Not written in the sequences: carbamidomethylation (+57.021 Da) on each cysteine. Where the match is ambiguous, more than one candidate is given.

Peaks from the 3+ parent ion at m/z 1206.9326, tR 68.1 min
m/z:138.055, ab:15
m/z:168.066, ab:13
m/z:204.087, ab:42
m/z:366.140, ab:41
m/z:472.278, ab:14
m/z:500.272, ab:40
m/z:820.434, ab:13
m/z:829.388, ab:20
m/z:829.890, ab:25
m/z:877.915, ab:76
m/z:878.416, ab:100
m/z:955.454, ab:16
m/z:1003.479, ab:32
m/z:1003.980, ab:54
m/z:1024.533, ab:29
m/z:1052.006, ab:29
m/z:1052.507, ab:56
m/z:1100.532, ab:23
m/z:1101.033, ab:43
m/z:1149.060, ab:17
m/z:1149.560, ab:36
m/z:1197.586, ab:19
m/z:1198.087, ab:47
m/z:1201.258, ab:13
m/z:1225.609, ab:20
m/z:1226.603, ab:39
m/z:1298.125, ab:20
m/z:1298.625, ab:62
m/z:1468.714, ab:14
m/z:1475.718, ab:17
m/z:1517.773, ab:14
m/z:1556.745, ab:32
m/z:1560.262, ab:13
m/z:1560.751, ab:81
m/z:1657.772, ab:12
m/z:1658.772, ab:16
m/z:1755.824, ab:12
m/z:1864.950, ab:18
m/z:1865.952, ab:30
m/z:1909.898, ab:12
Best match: ELSGLPSGPSVGSGPPPPPPGPPPPPISTSSGSDDSASR
Estimated confidence: weak, 60%
Alternatives: none of these (weak, 40%)
Neutral mass: 3617.776 Da
Fragment ions: 878.42 [y18++ isotope], 877.92 [y18++], 1298.63 [y28++ isotope], 1052.51 [y22++ isotope], 1003.98 [y21++ isotope], 1198.09 [y25++ isotope], 1101.03 [y23++ isotope], 500.27 [b5], 1149.56 [y24++ isotope], 1003.48 [y21++], 1865.95 [b21 isotope], 1024.53 [b11], 1052.01 [y22++], 829.89 [y17++ isotope], 1100.53 [y23++], 1298.13 [y28++], 829.39 [y17++], 1225.61 [b14], 1197.59 [y25++], 1864.95 [b21], 1149.06 [y24++], 1658.77 [y17 isotope], 472.28 [a5], 1560.26 [y34++], 1201.26 [precursor-NH3+++], 1657.77 [y17]

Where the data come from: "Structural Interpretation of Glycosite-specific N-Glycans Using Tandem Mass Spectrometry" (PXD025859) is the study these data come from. Proteins reduced (DTT), alkylated (iodoacetamide), trypsin digested twice, desalted on C18/HLB; intact glycopeptides enriched by Oasis MAX and/or ZIC-HILIC in different orders; some treated with exoglycosidases; LC-MS/MS on Orbitrap Fusion Lumos with stepped collision energy. Experimental condition: organism: Mus musculus; material: brain; treatment: hexosaminidase. Digestion protease: trypsin. Spectra from Orbitrap Fusion Lumos, fragmentation method HCD.